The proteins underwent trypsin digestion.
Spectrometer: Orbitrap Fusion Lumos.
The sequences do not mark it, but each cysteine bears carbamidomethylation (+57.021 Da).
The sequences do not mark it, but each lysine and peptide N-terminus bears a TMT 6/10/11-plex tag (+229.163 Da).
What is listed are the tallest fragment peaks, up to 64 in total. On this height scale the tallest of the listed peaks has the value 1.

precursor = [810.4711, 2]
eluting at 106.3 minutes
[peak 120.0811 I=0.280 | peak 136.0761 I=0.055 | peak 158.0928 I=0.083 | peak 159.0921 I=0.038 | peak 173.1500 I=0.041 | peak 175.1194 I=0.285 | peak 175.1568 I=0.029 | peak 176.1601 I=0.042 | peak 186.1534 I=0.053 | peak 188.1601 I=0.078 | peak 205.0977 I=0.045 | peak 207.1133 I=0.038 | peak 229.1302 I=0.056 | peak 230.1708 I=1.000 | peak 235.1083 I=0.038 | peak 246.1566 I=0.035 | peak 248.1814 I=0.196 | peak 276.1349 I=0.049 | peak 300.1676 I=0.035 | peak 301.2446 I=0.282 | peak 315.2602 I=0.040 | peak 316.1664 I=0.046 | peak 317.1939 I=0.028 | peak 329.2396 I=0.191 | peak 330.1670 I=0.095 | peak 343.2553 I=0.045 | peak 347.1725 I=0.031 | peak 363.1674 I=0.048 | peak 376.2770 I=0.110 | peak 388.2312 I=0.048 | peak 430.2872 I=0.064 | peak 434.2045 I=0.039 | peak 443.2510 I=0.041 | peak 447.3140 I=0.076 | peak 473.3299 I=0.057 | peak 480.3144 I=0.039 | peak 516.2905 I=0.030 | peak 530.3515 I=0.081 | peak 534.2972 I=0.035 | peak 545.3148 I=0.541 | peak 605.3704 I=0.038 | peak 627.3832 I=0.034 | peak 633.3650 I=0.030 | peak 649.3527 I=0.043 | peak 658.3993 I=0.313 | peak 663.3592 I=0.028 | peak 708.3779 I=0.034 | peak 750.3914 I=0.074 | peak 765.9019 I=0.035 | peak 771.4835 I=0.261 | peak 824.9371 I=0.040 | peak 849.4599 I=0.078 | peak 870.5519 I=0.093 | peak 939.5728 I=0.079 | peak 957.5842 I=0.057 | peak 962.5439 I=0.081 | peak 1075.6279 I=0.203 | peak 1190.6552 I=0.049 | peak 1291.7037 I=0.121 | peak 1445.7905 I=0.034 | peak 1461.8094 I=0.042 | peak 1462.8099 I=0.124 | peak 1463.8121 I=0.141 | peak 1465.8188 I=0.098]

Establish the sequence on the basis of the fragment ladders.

Converting the precursor at m/z 810.4711 (2+) to neutral mass gives 1618.928 Da.

y ladder, read from the C-terminal end, beginning with water plus a proton (19.018):
y1 175.1194: +156.1016 = R
y2 246.1566: +71.0372 = A
y3 317.1939: +71.0373 = A
y4 388.2312: +71.0373 = A
y5 516.2905: +128.0593 = Q
y6 663.3592: +147.0687 = F
y7 750.3914: +87.0322 = S
y8 849.4599: +99.0685 = V
y9 962.5439: +113.0840 = L/I
y10 1075.6279: +113.0840 = L/I
y11 1190.6552: +115.0273 = D
y12 1291.7037: +101.0485 = T
Taking the last y ion from MH+ leaves 328.23 = V with the terminal +229.16

Take a proton (1.007) as the start and read the b series from the N-terminus:
b1 329.2396: +328.2323 = V with the terminal +229.16
b2 430.2872: +101.0476 = T
b3 545.3148: +115.0276 = D
b4 658.3993: +113.0845 = L/I
b5 771.4835: +113.0842 = L/I
b6 870.5519: +99.0684 = V
b7 957.5842: +87.0323 = S

The peptide assignment is VTDIIVSFQAAAR, for which the calculated mass is 1618.925 Da. The ladders do not distinguish L from I.

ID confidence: secure
Assignments: 175.1194 (y(1)); 246.1566 (y(2)); 317.1939 (y(3)); 388.2312 (y(4)); 516.2905 (y(5)); 663.3592 (y(6)); 750.3914 (y(7)); 849.4599 (y(8)); 962.5439 (y(9)); 1075.6279 (y(10)); 1190.6552 (y(11)); 1291.7037 (y(12)); 329.2396 (b(1)); 430.2872 (b(2)); 545.3148 (b(3)); 658.3993 (b(4)); 771.4835 (b(5)); 870.5519 (b(6)); 957.5842 (b(7)); 158.0928 (y(1)-NH3); 229.1302 (y(2)-NH3); 300.1676 (y(3)-NH3); 939.5728 (b(7)-H2O); 301.2446 (a(1)); 207.1133 (internal SF-CO); 235.1083 (internal SF); 276.1349 (internal FQ); 330.1670 (internal TDI); 347.1725 (internal FQA); 363.1674 (internal SFQ); 434.2045 (internal SFQA); 443.2510 (internal TDII); 120.0811 (imm. F); 230.1708 (cleaved tag)